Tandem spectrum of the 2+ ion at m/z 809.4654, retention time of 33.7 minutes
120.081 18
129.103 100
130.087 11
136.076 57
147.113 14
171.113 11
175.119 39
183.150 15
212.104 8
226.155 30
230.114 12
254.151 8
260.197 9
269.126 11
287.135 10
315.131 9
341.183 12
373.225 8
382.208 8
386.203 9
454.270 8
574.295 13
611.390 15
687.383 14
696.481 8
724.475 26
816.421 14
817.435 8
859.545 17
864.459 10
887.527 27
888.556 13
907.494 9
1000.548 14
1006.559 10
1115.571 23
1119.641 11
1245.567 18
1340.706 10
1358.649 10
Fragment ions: 147.113 y1, 260.197 y2, 907.494 y8, 1006.559 y9, 1119.641 y10, 171.113 b2, 129.103 y1-H2O, 130.087 y1-NH3, 254.151 b3-H2O, 382.208 b4-H2O, 269.126 int(GTQ-H2O), 287.135 int(GTQ), 315.131 int(NEA), 386.203 int(GTQV), 136.076 immonium Y
Best hit: IGTQVLVNEAYAVIK
Confidence: probable, 90%
Precursor mass error: +1.5 ppm; From protein: Putative ATPase, AAA family (NITMOv2_0800, A0A0K2G8G9); Position in protein: 126-140; Species: Nitrospira moscoviensis; Order taken from the database: I1-G2, T3-V5, N8-V13

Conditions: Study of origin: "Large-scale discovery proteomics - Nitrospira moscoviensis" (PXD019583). organism=Nitrospira moscoviensis. The sample: strain: M-1; genome: NZ_CP011801.1; material: cells; medium: NOB mineral salts medium with nitrite; setting: membrane bioreactor, steady state; extract: membrane protein fraction (DDM solubilised). Cleaved with trypsin. Which instrument? Q Exactive.